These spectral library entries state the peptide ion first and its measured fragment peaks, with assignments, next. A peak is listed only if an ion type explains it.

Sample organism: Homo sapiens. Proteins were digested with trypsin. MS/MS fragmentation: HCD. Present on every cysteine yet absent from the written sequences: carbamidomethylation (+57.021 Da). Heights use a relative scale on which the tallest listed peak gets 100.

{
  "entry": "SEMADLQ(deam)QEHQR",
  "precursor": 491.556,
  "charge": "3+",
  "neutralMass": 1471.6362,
  "peakList": [[110.072, 5, "imm. H"], [175.091, 18, "internal MA-CO"], [175.121, 23, "y1"], [187.073, 5, "internal AD"], [189.088, 100, "a2"], [201.125, 16, "internal DL-CO"], [203.086, 13, "internal MA"], [215.140, 6, "internal LQ(deam)-CO"], [217.083, 79, "b2"], [229.120, 6, "internal DL"], [243.136, 6, "internal LQ(deam)"], [300.156, 7, "internal ADL"], [303.180, 23, "y2"], [318.114, 34, "internal MAD"], [340.663, 5, "y5-NH3++"], [348.125, 6, "b3"], [349.174, 5, "y5++"], [358.163, 4, "internal DLQ(deam)"], [404.690, 14, "y6-H2O++"], [413.695, 9, "y6++"], [440.240, 34, "y3"], [470.240, 37, "y7++"], [518.747, 5, "y8-H2O++"], [519.242, 8, "y8-NH3++"], [527.753, 28, "y8++"], [554.271, 8, "y9-H2O++"], [554.764, 5, "y9-NH3++"], [563.271, 47, "y9++"], [569.283, 32, "y4"], [619.787, 5, "y10-H2O++"], [620.288, 7, "y10-H2O++ iso1"], [628.792, 38, "y10++"], [679.325, 6, "y5-H2O"], [680.314, 12, "y5-NH3"], [684.308, 5, "y11-H2O++"], [697.341, 52, "y5"], [808.381, 9, "y6-H2O"], [809.364, 8, "y6-NH3"], [826.385, 54, "y6"], [939.470, 18, "y7"], [1054.499, 21, "y8"], [1125.541, 10, "y9"]]
}
Conf.: 99%

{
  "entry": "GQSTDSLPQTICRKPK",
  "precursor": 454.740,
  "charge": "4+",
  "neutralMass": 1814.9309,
  "peakList": [[101.072, 3, "imm. Q"], [129.102, 5, "y1-H2O"], [133.043, 2, "imm. C(cam)"], [169.061, 6, "b2-NH3"], [173.129, 10, "internal SL-CO"], [186.088, 8, "b2"], [189.087, 3, "internal ST"], [201.124, 6, "internal SL"], [226.118, 9, "internal PQ"], [244.165, 6, "y2"], [274.121, 2, "internal IC"], [376.550, 22, "y9+++"], [451.768, 3, "y7++"], [506.789, 5, "y8-H2O++"], [507.284, 7, "y8-NH3++"], [515.794, 8, "y8++"], [555.318, 11, "y9-H2O++"], [555.812, 7, "y9-NH3++"], [558.215, 11, "b6-H2O"], [564.322, 100, "y9++"], [576.227, 9, "b6"], [620.862, 3, "y10++"], [664.379, 6, "y11++"], [721.891, 7, "y12++"], [902.526, 11, "y7"]]
}
Conf.: 99%

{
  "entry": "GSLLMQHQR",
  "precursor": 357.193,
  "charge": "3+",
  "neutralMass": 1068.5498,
  "peakList": [[101.071, 8, "imm. Q"], [104.053, 13, "imm. M"], [110.072, 7, "imm. H"], [117.066, 28, "a2"], [127.051, 3, "b2-H2O"], [145.061, 21, "b2"], [173.129, 32, "internal SL-CO"], [175.119, 12, "y1"], [183.113, 1, "internal SL-H2O"], [199.181, 32, "internal LL-CO"], [201.124, 5, "internal SL"], [217.137, 26, "internal LM-CO"], [220.622, 8, "y3++"], [227.175, 18, "internal LL"], [240.134, 13, "b3-H2O"], [245.132, 7, "internal LM"], [258.145, 4, "b3"], [260.106, 7, "internal MQ"], [266.125, 3, "internal QH"], [276.137, 11, "y4-NH3++"], [284.651, 6, "y4++"], [286.152, 3, "y2-NH3"], [303.177, 25, "y2"], [309.172, 1, "y7+++"], [341.659, 3, "y5-NH3++"], [350.172, 63, "y5++"], [351.189, 11, "precursor-H2O+++"], [373.191, 1, "internal LMQ"], [397.166, 3, "internal MQH"], [398.200, 7, "y6-NH3++"], [406.713, 100, "y6++"], [423.209, 3, "y3-NH3"], [440.237, 51, "y3"], [454.742, 3, "y7-NH3++"], [463.256, 24, "y7++"], [484.262, 1, "b5-H2O"], [510.250, 1, "internal LMQH"], [550.284, 4, "y4-H2O"], [551.268, 13, "y4-NH3"], [568.295, 73, "y4"], [682.309, 6, "y5-NH3"], [699.336, 69, "y5"], [812.421, 10, "y6"]]
}
Conf.: 99%